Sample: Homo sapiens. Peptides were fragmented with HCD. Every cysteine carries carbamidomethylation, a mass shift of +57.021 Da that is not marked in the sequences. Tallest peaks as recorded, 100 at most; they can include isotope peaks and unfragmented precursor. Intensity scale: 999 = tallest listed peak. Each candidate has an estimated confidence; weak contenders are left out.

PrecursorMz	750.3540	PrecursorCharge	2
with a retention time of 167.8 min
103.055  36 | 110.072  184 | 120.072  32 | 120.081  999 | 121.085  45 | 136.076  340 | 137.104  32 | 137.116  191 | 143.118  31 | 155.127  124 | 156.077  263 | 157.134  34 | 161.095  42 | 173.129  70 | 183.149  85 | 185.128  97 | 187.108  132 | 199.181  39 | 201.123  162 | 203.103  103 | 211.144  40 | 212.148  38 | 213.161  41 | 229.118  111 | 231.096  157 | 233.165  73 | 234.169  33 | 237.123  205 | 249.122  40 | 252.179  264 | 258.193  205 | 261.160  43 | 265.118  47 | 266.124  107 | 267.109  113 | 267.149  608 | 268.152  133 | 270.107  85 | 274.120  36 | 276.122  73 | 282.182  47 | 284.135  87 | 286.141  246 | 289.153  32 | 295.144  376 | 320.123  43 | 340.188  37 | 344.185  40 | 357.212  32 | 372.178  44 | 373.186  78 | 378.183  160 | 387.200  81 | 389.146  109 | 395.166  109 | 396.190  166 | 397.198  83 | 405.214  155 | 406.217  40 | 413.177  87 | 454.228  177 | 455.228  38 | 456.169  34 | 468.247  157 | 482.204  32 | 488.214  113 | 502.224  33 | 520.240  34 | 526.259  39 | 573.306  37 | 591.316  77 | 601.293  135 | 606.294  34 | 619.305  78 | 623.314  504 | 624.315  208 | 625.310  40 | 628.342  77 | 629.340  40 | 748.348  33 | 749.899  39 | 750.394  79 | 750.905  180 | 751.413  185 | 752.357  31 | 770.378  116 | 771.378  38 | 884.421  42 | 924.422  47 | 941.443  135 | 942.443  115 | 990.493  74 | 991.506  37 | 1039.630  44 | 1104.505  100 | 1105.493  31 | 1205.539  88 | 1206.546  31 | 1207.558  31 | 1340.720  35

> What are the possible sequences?
  FFTYGNFPLEQH 99%

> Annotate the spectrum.
immonium H: 110.072
immonium F: 120.081
immonium F iso1: 121.085
immonium Y: 136.076
y1: 156.077
internal PL-CO: 183.149
internal PL: 211.144
internal TY-CO: 237.123
internal FT: 249.122
internal TY: 265.118
y2-H2O: 266.124
y2-NH3: 267.109
a2: 267.149
a2 iso1: 268.152
y2: 284.135
b2: 295.144
internal PLE: 340.188
b3-H2O: 378.183
y3-H2O: 395.166
b3: 396.190
y3: 413.177
internal YGNF: 482.204
y4: 526.259
y5-NH3: 606.294
y5: 623.314
y5 iso1: 624.315
y6-H2O: 752.357
y6: 770.378
y6 iso1: 771.378
y7: 884.421
y8-NH3: 924.422
y8: 941.443
y8 iso1: 942.443
y9: 1104.505
y10: 1205.539
y10 iso1: 1206.546
y10 iso2: 1207.558